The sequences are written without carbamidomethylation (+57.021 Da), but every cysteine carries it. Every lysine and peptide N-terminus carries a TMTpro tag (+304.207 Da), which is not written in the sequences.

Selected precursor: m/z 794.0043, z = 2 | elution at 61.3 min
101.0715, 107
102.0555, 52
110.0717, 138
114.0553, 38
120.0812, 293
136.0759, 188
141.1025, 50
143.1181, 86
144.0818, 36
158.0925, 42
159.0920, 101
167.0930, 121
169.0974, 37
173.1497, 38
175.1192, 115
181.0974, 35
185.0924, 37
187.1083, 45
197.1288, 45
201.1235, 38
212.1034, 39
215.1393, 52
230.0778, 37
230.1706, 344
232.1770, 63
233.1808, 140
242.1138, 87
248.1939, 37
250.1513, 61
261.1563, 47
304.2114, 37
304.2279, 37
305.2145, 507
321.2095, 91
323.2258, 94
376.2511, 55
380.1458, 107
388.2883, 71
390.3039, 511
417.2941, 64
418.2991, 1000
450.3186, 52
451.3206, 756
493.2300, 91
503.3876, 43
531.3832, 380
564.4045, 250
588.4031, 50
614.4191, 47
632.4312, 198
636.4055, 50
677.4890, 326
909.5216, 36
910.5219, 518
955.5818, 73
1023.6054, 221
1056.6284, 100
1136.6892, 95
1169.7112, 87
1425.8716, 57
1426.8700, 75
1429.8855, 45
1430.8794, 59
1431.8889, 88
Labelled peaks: y1 451.3206, y2 564.4045, y3 677.4890, y5 955.5818, y6 1056.6284, y7 1169.7112, b1 418.2991, b2 531.3832, b3 632.4312, b5 910.5219, b6 1023.6054, b7 1136.6892, b3-H2O 614.4191, a1 390.3039, a2 503.3876, int IT-H2O 197.1288, int IT 215.1393, int TYD 380.1458, int ITYD 493.2300, imm(Y) 136.0759, tag ion 305.2145
Possible peptides:
1. IITYDLIK (98%)
Modifications: only the fixed ones
Theoretical neutral mass: 1585.9940 Da
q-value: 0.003
Protein match: Long-chain fatty acid transport protein 2 (SLC27A2, O14975)
Protein positions: 391-398
Protein's organism: Homo sapiens

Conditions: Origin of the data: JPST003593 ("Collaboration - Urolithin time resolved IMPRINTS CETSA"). Derived from Homo sapiens. Time-resolved IMPRINTS-CETSA was used to profile changes in protein thermal stability and abundance in HEK293 cells treated with urolithin. Cells from three biological replicates treated with DMSO or urolithin for 30 min, 2 h, 6 h and 12 h were heated and multiplexed with TMT16 labels, and each multiplex was fractionated before LC-MS. HEK293 cells treated, heat-challenged (IMPRINTS-CETSA), soluble proteins digested, TMT16-labelled, pooled and fractionated offline; fractions analysed by LC-MS/MS on a Q Exactive. The sample: strain: HEK293; material: cells; fraction: 18. Digestion protease: trypsin. Spectra were acquired by HCD fragmentation; the instrument was Q Exactive.